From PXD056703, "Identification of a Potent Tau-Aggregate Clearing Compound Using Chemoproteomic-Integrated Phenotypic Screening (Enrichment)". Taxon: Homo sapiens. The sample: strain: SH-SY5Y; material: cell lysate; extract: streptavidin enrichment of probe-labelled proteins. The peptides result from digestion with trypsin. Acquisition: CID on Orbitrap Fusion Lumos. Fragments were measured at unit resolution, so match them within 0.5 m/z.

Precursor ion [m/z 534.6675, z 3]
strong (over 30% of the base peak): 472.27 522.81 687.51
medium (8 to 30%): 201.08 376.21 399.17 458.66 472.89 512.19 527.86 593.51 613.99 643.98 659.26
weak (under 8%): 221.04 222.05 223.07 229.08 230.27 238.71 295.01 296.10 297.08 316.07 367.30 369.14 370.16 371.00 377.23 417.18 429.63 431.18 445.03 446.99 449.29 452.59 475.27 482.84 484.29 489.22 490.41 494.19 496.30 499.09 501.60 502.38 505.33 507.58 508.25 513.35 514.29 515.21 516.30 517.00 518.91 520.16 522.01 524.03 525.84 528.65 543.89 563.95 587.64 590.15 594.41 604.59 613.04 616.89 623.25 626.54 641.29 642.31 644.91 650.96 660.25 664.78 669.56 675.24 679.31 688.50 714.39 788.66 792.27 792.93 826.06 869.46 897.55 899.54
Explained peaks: 201.08 a2 | 229.08 b2 | 316.07 b3 | 367.30 y2++ | 376.21 y1 | 377.23 y1 13C | 399.17 b4-H2O | 417.18 b4 | 458.66 y8+++ | 472.27 y4++ | 512.19 b5-H2O | 513.35 b5-H2O 13C | 527.86 y5-H2O++ | 593.51 y6++ | 613.99 b9++ | 641.29 b6-H2O | 642.31 b6-H2O 13C | 643.98 y7++ | 659.26 b6 | 660.25 b6 13C | 687.51 y8++
Peptide matches: {"DLSTIEPLK[TMT6plex]K[TMT6plex]": "50%", "DISTLEPLK[TMT6plex]K[TMT6plex]": "50%"}
Measured neutral mass: 1600.981 Da